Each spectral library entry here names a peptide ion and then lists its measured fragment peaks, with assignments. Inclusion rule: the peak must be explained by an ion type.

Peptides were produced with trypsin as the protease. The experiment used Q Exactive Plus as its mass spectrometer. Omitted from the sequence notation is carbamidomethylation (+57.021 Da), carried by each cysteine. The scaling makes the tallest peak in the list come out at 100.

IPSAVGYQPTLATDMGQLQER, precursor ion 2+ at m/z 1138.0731
productMz=136.076, abundance=6.5, label=imm. Y
productMz=183.149, abundance=6.5, label=a2
productMz=211.144, abundance=7.2, label=b2
productMz=238.118, abundance=11.9, label=internal PSA-H2O
productMz=256.129, abundance=20.0, label=internal PSA
productMz=298.174, abundance=5.9, label=b3
productMz=341.218, abundance=9.0, label=a4
productMz=355.198, abundance=34.0, label=internal PSAV
productMz=369.214, abundance=25.1, label=b4
productMz=412.218, abundance=5.9, label=internal PSAVG
productMz=432.222, abundance=6.5, label=y3
productMz=440.286, abundance=21.9, label=a5
productMz=468.282, abundance=21.6, label=b5
productMz=575.283, abundance=11.9, label=internal PSAVGY
productMz=688.367, abundance=9.5, label=b7
productMz=816.427, abundance=31.3, label=b8
productMz=861.423, abundance=32.4, label=y7
productMz=1077.507, abundance=8.5, label=y9
productMz=1148.540, abundance=21.9, label=y10
productMz=1459.724, abundance=100.0, label=y13
productMz=1570.741, abundance=8.2, label=y14-NH3
productMz=1587.766, abundance=11.1, label=y14
productMz=1750.837, abundance=10.7, label=y15
productMz=1807.860, abundance=23.9, label=y16
Conf.: 0.99